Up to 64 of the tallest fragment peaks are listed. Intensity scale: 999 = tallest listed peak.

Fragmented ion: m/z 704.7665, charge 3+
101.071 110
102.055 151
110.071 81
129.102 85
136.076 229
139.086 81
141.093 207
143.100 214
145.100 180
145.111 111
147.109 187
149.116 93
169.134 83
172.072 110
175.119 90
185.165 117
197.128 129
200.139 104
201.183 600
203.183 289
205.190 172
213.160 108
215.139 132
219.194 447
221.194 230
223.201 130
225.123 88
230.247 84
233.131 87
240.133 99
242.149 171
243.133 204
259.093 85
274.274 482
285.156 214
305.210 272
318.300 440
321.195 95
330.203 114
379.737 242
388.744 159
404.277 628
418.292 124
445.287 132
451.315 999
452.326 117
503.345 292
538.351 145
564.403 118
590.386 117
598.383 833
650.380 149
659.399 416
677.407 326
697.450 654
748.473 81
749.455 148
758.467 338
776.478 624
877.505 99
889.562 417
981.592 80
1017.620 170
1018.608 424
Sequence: [iTRAQ8plex]-VVSSVLQ[Deamidated]LGNIVFK[iTRAQ8plex]
Match confidence: 0.75
Runners-up: [iTRAQ8plex]-VVSSVLQLGNIVFK[iTRAQ8plex] isolated at M+1 (0.20)
Neutral mass: 2111.278 Da
Ions assigned (first sequence): 451.315 = y1, 598.383 = y2, 697.450 = y3, 981.592 = y6, 404.277 = b1, 503.345 = b2, 590.386 = b3, 677.407 = b4, 776.478 = b5, 889.562 = b6, 1018.608 = b7, 659.399 = b4-H2O, 758.467 = b5-H2O, 172.072 = internal GN, 185.165 = internal VL-CO, 213.160 = internal VL, 215.139 = internal LQ[Deamidated]-CO, 243.133 = internal LQ[Deamidated], 285.156 = internal LGN, 305.210 = cleaved tag

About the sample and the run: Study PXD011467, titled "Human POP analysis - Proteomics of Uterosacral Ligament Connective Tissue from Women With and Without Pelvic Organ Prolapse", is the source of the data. The sample was obtained from Homo sapiens. Conditions of this sample: material: uterosacral ligament connective tissue. enzyme=trypsin. Spectra were acquired on Q Exactive.